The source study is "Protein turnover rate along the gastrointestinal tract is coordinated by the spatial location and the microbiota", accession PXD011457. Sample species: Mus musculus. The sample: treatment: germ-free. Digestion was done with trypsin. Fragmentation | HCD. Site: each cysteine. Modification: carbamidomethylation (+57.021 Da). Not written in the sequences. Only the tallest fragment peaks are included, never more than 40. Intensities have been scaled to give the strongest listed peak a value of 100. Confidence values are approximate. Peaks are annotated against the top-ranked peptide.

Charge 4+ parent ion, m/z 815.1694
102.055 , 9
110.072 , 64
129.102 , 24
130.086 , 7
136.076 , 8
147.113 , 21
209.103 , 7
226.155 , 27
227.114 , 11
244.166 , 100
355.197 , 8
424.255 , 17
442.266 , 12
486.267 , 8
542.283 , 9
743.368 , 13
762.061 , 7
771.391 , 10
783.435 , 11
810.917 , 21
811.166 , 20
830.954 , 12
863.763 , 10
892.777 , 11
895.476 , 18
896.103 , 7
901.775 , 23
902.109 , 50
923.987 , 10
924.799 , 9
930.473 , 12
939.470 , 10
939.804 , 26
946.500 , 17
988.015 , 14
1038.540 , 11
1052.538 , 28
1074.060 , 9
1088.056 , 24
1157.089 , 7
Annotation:
- 102.055: imm E
- 110.072: imm H
- 129.102: y1-H2O
- 130.086: y1-NH3
- 136.076: imm Y
- 147.113: y1
- 209.103: internal AH
- 226.155: y2-H2O
- 227.114: b2-NH3
- 244.166: y2
- 424.255: y4-H2O
- 442.266: y4
- 486.267: b4
- 542.283: y9(2+)
- 743.368: b6
- 771.391: b20(3+)
- 783.435: y7
- 810.917: parent-NH3(4+)
- 811.166: parent-NH3(4+) isotope
- 830.954: b14(2+)
- 863.763: b22(3+)
- 895.476: b15(2+)
- 901.775: b23(3+)
- 902.109: b23(3+) isotope
- 923.987: b16(2+)
- 924.799: y24(3+)
- 939.470: b24(3+)
- 939.804: b24(3+) isotope
- 946.500: y8
- 988.015: b17(2+)
- 1052.538: b18(2+)
- 1088.056: b19(2+)
- 1157.089: y20-H2O(2+)
Proposed sequence: SRLEQEIATYRSLLEGQEAHYNNLPTPK (almost certain)
Chemical formula: C142H225N41O47 | Calculated monoisotopic mass: 3256.6477 Da | Mass error: +0.3 ppm | Explained intensity: 91% | Cleavages seen: 15 of 27 | Protein match: Keratin, type I cytoskeletal 19 (Krt19, P19001) | Neutral mass: 3256.648 Da | Order not fixed by the main ion series: S1-E4, Q5-E6, I7-L14, P25-T26